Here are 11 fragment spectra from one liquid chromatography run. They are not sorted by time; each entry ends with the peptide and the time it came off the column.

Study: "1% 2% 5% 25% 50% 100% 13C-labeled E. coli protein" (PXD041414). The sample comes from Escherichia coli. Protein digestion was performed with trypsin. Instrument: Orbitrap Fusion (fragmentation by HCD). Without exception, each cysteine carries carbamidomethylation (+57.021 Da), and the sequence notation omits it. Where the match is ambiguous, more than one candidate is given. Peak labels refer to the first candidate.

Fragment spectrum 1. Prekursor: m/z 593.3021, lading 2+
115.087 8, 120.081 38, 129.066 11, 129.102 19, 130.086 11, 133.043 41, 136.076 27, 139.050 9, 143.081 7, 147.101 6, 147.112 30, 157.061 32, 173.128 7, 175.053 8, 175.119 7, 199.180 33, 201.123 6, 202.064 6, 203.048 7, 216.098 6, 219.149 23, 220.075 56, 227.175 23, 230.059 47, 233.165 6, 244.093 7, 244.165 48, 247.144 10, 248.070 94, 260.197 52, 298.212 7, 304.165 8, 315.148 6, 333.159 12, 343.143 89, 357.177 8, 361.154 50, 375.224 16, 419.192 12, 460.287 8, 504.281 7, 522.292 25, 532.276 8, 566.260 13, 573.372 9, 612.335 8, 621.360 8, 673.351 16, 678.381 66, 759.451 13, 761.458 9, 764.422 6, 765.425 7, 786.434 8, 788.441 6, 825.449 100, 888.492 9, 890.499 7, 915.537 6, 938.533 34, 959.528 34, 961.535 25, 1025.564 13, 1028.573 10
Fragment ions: 147.112 y1 +K | 260.197 y2 +I | 375.224 y3 +D | 522.292 y4 +F | 621.360 y5 +V | 678.381 y6 +G | 825.449 y7 +F | 938.533 y8 +I | 1025.564 y9 +S | 248.070 b2 +CS | 361.154 b3 +I | 129.102 y1-H2O | 130.086 y1-NH3 | 504.281 y4-H2O | 230.059 b2-H2O | 343.143 b3-H2O | 133.043 a1 | 220.075 a2 | 333.159 a3 | 173.128 int. SI-CO | 201.123 int. SI | 219.149 int. VF-CO | 247.144 int. VF | 304.165 int. FGV | 419.192 int. GVFD | 120.081 immonium F
Candidates, best first:
1. CSIFGVFDIK - 0.99
RT: 77.2 min

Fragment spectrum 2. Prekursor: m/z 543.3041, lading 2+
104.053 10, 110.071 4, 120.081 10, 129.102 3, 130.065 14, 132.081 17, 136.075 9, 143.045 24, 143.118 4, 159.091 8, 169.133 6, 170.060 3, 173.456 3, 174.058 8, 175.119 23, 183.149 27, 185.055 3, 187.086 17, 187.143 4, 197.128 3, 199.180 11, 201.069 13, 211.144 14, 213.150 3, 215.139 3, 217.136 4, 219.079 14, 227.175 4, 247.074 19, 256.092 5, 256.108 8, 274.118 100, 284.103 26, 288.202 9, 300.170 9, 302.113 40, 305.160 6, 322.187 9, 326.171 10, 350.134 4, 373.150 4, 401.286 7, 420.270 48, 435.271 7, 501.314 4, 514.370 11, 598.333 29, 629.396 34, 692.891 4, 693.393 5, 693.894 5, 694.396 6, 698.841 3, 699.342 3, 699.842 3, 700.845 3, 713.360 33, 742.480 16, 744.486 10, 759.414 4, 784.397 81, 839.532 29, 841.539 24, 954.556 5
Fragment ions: 175.119 y1 +R | 288.202 y2 +I | 401.286 y3 +L | 514.370 y4 +I | 629.396 y5 +D | 742.480 y6 +L | 839.532 y7 +P | 420.270 y7++ | 954.556 y8 +D | 247.074 b2 +MD | 219.079 a2 | 326.171 int. DPL | 104.053 immonium M
Candidates, best first:
1. MDPLDILIR - 0.99
Probably co-isolated: DWADYLFR, charge 2, m/z 543.26; its peaks: 302.113 b2 | 322.187 y2 | 373.150 b3 | 435.271 y3 | 598.333 y4 | 713.360 y5 | 784.397 y6
RT: 77.1 min

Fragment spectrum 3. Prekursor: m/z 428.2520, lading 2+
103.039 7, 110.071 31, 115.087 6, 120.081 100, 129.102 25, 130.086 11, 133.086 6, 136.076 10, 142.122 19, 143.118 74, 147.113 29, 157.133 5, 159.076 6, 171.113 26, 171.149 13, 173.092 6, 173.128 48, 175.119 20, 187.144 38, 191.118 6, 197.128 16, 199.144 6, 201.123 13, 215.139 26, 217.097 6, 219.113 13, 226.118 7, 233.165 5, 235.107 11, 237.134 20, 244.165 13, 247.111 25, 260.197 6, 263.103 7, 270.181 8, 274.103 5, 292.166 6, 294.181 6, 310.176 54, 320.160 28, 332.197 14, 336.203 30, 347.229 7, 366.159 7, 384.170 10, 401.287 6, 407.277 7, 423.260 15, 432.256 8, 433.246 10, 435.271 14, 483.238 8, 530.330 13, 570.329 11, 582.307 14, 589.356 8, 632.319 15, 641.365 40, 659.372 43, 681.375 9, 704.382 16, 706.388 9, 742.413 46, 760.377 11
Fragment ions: 147.113 y1 +K | 310.176 y2 +Y | 423.260 y3 +I | 570.329 y4 +F | 641.365 y5 +A | 742.413 y6 +T | 215.139 b2 +IT | 433.246 b4 +AF | 129.102 y1-H2O | 130.086 y1-NH3 | 292.166 y2-H2O | 197.128 b2-H2O | 187.144 a2 | 320.160 int. TAF | 332.197 int. AFI | 120.081 immonium F | 136.076 immonium Y
Candidates, best first:
1. ITAFIYK - 0.99
RT: 33.6 min

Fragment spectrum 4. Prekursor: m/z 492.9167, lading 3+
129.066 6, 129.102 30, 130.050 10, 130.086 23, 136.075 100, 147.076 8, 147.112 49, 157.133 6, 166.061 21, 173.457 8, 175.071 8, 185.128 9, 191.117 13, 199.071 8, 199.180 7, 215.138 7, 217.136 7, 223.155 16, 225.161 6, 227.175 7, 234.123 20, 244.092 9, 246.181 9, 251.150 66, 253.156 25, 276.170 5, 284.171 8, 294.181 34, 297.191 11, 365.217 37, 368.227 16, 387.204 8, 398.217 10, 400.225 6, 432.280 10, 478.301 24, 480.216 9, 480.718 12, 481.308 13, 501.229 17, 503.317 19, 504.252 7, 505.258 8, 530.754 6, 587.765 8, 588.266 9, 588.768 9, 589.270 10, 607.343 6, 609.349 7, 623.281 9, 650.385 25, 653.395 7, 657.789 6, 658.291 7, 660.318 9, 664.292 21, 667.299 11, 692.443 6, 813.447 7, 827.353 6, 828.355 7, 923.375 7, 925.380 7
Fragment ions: 147.112 y1 +K | 246.181 y2 +V | 432.280 y4 +SV | 503.317 y5 +A | 650.385 y6 +F | 813.447 y7 +Y | 501.229 b5 | 664.292 b6 +Y | 827.353 b7 +Y | 129.102 y1-H2O | 130.086 y1-NH3 | 136.075 immonium Y
Candidates, best first:
1. KDDAAYYFASVVK - 0.99
RT: 51.2 min

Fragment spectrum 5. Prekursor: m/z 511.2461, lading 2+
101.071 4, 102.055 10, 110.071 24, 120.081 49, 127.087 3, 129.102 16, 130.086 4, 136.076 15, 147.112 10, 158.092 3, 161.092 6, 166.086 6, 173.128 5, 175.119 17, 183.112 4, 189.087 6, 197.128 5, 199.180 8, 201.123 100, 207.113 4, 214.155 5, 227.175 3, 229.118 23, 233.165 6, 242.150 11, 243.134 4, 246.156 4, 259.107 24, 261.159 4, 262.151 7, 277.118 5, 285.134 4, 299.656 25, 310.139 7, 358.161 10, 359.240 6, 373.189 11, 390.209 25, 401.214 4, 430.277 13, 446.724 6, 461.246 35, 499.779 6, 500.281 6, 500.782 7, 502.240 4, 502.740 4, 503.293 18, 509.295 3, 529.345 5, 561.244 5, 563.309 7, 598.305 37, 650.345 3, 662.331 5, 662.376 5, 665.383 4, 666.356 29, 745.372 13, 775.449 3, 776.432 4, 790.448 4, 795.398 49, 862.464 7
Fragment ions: 175.119 y1 +R | 390.209 y3 +SQ | 461.246 y4 +A | 598.305 y5 +H | 299.656 y5++ | 745.372 y6 +F | 373.189 y6++ | 446.724 y7++ +F | 277.118 b2 +[Acetyl]-SF | 561.244 b4 +FH | 158.092 y1-NH3 | 259.107 b2-H2O | 102.055 a1 | 502.240 p-H2O++ | 101.071 immonium Q | 110.071 immonium H | 120.081 immonium F | 502.740 p-H2O++ isotope
Candidates, best first:
1. [Acetyl]-SFFHASQR - 0.99
RT: 28.2 min

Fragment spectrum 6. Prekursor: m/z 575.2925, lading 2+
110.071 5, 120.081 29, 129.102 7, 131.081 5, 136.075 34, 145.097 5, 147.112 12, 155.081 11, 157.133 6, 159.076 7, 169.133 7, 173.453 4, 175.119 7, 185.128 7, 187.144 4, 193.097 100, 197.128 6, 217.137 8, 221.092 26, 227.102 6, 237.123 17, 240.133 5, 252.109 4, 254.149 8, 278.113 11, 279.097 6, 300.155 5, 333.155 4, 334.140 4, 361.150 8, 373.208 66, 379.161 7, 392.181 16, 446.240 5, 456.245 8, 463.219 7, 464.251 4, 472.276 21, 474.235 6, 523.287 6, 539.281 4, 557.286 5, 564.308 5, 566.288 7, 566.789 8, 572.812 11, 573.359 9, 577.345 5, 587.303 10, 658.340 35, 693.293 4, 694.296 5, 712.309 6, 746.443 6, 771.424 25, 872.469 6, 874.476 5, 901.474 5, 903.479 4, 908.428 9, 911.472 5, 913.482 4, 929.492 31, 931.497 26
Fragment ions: 147.112 y1 +K | 373.208 y3 +PE | 472.276 y4 +V | 587.303 y5 +D | 658.340 y6 +A | 771.424 y7 +L | 872.469 y8 +T | 929.492 y9 +G | 221.092 b2 +GY | 278.113 b3 +G | 379.161 b4 +T | 129.102 y1-H2O | 456.245 y9-H2O++ | 361.150 b4-H2O | 474.235 b5-H2O | 193.097 a2 | 566.288 p-H2O++ | 131.081 int. GT-CO | 157.133 int. LA-CO | 159.076 int. GT | 169.133 int. VP-CO | 185.128 int. LA | 197.128 int. VP | 227.102 int. PE | 300.155 int. LAD | 136.075 immonium Y | 566.789 p-H2O++ isotope
Candidates, best first:
1. GYGTLADVPEK - 0.99
RT: 28.6 min

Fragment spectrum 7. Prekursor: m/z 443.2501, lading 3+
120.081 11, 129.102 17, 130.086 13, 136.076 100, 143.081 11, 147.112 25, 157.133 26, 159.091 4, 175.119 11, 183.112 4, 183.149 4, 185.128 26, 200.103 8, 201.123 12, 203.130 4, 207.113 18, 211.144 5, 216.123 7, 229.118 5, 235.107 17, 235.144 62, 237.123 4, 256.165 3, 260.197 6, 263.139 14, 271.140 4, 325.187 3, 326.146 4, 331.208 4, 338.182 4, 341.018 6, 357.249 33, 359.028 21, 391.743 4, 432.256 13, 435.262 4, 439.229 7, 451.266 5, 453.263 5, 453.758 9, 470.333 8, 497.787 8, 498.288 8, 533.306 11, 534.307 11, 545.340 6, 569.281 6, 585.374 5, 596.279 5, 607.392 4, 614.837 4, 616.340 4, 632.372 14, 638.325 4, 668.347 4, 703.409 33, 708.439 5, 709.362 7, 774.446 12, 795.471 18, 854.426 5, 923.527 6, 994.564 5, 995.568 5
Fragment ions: 147.112 y1 +K | 260.197 y2 +L | 357.249 y3 +P | 470.333 y4 +L | 607.392 y5 +H | 708.439 y6 +T | 795.471 y7 +S | 923.527 y8 +Q | 994.564 y9 +A | 497.787 y9++ | 533.306 y10++ +A | 614.837 y11++ +Y | 263.139 b2 +VY | 129.102 y1-H2O | 130.086 y1-NH3 | 453.263 y8-H2O++ | 453.758 y8-NH3++ | 235.144 a2 | 143.081 int. AA | 183.149 int. LP-CO | 200.103 int. AQ | 207.113 int. YA-CO | 211.144 int. LP | 235.107 int. YA | 271.140 int. AAQ | 326.146 int. STH | 439.229 int. STHL | 136.076 immonium Y | 498.288 y9++ isotope | 995.568 y9 isotope
Candidates, best first:
1. VYAAQSTHLPLK - 0.99
RT: 21.9 min

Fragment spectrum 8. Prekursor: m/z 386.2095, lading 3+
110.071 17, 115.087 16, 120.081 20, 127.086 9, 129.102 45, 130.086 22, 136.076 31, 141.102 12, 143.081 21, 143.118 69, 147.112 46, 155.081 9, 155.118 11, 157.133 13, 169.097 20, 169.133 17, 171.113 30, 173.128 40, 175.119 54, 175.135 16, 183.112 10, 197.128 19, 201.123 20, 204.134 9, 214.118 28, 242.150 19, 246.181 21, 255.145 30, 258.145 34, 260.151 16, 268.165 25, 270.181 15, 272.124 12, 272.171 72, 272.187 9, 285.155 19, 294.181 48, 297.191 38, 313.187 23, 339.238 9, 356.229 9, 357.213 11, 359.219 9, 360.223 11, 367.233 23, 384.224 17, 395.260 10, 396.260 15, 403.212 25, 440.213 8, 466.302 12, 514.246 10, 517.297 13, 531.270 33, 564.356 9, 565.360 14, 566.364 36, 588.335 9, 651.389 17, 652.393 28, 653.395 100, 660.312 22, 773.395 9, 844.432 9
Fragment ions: 175.119 y1 +R | 272.171 y2 +P | 403.212 y3 +M | 531.270 y4 +Q | 660.312 y5 +E | 773.395 y6 +L | 844.432 y7 +A | 171.113 b2 +AV | 242.150 b3 +A | 313.187 b4 +A | 384.224 b5 +A | 255.145 y2-NH3 | 514.246 y4-NH3 | 143.118 a2 | 356.229 a5 | 214.118 int. AAA
Candidates, best first:
1. AVAAALEQMPR - 0.99
RT: 34.5 min

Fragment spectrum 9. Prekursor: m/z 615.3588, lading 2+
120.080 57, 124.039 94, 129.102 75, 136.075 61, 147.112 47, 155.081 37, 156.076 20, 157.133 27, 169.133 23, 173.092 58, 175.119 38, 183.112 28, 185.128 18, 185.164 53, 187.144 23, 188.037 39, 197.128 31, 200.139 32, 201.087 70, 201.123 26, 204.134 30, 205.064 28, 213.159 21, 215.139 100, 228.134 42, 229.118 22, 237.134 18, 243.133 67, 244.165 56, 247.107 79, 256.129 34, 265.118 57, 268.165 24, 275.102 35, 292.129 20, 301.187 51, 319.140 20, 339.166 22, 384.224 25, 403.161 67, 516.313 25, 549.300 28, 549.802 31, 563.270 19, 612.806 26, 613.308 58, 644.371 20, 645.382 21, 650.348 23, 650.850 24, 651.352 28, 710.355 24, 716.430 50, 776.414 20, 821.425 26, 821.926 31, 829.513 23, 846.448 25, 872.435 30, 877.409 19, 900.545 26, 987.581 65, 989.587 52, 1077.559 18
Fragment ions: 147.112 y1 +K | 716.430 y7 | 829.513 y8 +I | 900.545 y9 +A | 987.581 y10 +S | 243.133 b2 +LE | 129.102 y1-H2O | 215.139 a2
Candidates, best first:
1. LESAIANISALK - 0.99
RT: 49.5 min

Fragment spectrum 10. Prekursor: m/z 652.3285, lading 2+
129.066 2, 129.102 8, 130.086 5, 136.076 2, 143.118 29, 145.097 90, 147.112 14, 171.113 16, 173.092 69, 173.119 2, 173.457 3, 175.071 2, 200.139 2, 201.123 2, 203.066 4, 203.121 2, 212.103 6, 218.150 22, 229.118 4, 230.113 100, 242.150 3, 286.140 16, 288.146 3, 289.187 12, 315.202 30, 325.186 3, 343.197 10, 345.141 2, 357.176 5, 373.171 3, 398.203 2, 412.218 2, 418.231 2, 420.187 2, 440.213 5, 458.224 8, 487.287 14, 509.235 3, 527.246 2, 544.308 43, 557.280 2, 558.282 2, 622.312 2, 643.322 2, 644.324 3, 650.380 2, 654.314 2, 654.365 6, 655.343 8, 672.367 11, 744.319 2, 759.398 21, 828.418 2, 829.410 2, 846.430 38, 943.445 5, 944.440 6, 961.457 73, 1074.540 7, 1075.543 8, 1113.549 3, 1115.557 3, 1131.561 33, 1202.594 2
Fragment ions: 147.112 y1 +K | 218.150 y2 +A | 289.187 y3 +A | 487.287 y5 +PT | 544.308 y6 +G | 672.367 y7 +Q | 759.398 y8 +S | 846.430 y9 +S | 961.457 y10 +D | 1074.540 y11 +L | 1131.561 y12 +G | 1202.594 y13 +A | 173.092 b2 +TA | 230.113 b3 +G | 343.197 b4 +L | 458.224 b5 +D | 129.102 y1-H2O | 130.086 y1-NH3 | 200.139 y2-H2O | 201.123 y2-NH3 | 655.343 y7-NH3 | 828.418 y9-H2O | 829.410 y9-NH3 | 943.445 y10-H2O | 944.440 y10-NH3 | 1113.549 y12-H2O | 557.280 y12-H2O++ | 212.103 b3-H2O | 325.186 b4-H2O | 440.213 b5-H2O | 527.246 b6-H2O | 145.097 a2 | 315.202 a4 | 643.322 p-H2O++ | 129.066 int. AG | 143.118 int. GL-CO | 171.113 int. GL | 175.071 int. SS | 203.066 int. DS | 229.118 int. LD | 242.150 int. AGL | 286.140 int. GLD | 357.176 int. AGLD | 373.171 int. GLDS | 1075.543 y11 isotope
Candidates, best first:
1. TAGLDSSQGPTAAK - 0.99
RT: 12.6 min

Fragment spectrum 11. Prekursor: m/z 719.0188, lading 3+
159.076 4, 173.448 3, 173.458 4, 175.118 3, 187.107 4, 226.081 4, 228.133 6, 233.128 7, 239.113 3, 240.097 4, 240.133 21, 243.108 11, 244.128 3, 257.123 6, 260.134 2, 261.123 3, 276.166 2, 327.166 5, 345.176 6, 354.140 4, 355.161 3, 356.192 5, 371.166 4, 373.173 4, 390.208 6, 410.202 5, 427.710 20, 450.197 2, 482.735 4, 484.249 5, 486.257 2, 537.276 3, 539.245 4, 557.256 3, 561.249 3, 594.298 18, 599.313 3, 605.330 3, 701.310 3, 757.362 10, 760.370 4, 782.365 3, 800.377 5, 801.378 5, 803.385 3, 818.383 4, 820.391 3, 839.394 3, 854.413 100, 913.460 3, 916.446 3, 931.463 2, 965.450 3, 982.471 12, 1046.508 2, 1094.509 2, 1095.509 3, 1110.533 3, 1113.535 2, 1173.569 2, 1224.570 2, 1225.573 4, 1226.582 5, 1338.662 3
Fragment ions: 175.118 y1 +R | 276.166 y2 +T | 390.208 y3 +N | 537.276 y4 +F | 594.298 y5 +G | 757.362 y6 +Y | 854.413 y7 +P | 427.710 y7++ | 982.471 y8 +Q | 1110.533 y9 +Q | 1224.570 y10 +N | 159.076 b2 +GT | 345.176 b4 +VS | 818.383 b9 | 931.463 b10 +L | 1173.569 b12 +NQ | 260.134 y4-H2O++ | 965.450 y8-NH3 | 482.735 y8-H2O++ | 240.133 b3-H2O | 327.166 b4-H2O | 557.256 b6-H2O | 701.310 b8-H2O | 800.377 b9-H2O | 913.460 b10-H2O | 187.107 int. VS | 228.133 int. LN | 233.128 int. PY-CO | 243.108 int. NQ | 244.128 int. SGV | 257.123 int. QQ | 261.123 int. PY | 356.192 int. LNQ | 371.166 int. NQQ | 373.173 int. ESGV | 484.249 int. LNQQ | 801.378 b9-H2O isotope
Candidates, best first:
1. GTVSTESGVLNQQPYGFNTR - 0.99
RT: 47.6 min